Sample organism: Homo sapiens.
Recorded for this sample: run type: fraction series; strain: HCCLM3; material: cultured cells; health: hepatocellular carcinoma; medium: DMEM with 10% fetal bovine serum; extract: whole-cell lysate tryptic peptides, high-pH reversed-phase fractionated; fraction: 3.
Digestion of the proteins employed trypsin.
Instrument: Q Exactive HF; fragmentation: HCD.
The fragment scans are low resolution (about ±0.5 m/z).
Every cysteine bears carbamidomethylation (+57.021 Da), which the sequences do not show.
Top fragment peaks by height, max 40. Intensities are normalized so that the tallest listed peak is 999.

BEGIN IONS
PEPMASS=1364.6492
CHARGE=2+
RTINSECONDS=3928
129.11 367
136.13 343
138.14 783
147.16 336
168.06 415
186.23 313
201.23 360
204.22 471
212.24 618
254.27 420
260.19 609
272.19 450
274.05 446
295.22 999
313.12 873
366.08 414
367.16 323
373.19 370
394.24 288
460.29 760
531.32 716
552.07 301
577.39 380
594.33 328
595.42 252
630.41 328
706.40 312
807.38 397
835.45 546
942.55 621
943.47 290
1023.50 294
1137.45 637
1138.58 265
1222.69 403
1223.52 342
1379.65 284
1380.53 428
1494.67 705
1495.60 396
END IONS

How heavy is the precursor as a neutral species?
Take the m/z, subtract 1.00728, multiply what remains by 2, and you get 2727.284 Da.

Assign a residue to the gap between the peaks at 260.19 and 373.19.
Observed 113.00, residue mass 113.08, matched to leucine or isoleucine (L/I).

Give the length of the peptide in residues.
It contains 24 residues.

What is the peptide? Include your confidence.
{"AAYDREESTNLEDYEPNTVASLLK": "99%"}

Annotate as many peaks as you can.
* 129.11 = y1-18
* 136.13 = immonium Y
* 147.16 = y1
* 260.19 = y2
* 373.19 = y3
* 460.29 = y4
* 531.32 = y5
* 577.39 = b5
* 630.41 = y6
* 706.40 = b6
* 807.38 = a7
* 835.45 = b7
* 942.55 = y9
* 943.47 = y9 M+1
* 1023.50 = b9
* 1137.45 = b10
* 1138.58 = b10 M+1
* 1379.65 = b12
* 1494.67 = b13
* 1495.60 = b13 M+1

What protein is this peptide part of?
RalA-binding protein 1 (RALBP1, Q15311), residues 245 to 268.